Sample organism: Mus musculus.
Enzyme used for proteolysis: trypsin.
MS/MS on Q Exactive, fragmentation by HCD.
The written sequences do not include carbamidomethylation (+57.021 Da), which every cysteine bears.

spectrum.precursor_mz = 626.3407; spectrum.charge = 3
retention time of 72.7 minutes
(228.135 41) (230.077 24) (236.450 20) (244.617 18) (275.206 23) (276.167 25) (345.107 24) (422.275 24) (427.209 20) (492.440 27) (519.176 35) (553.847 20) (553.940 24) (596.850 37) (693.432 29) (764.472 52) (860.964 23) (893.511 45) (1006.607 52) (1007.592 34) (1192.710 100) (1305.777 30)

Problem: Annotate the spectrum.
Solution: [(275.206, "y2"), (422.275, "y3"), (693.432, "y6"), (764.472, "y7"), (893.511, "y8"), (1006.607, "y9"), (1192.710, "y11"), (596.850, "y11^2"), (1305.777, "y12"), (228.135, "b2"), (230.077, "int(ND)"), (345.107, "int(DND)")]

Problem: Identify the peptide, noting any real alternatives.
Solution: LNDNDISVLEATGIFKK, firm, 99%

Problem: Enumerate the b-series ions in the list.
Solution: b2.

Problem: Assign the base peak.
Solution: The peak at m/z 1192.710 belongs to y11, i.e. the last 11 residues (SVLEATGIFKK), charge 1+.

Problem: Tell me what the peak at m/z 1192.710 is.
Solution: m/z 1192.710 is labelled y11, which refers to the last 11 residues (SVLEATGIFKK), charge 1+.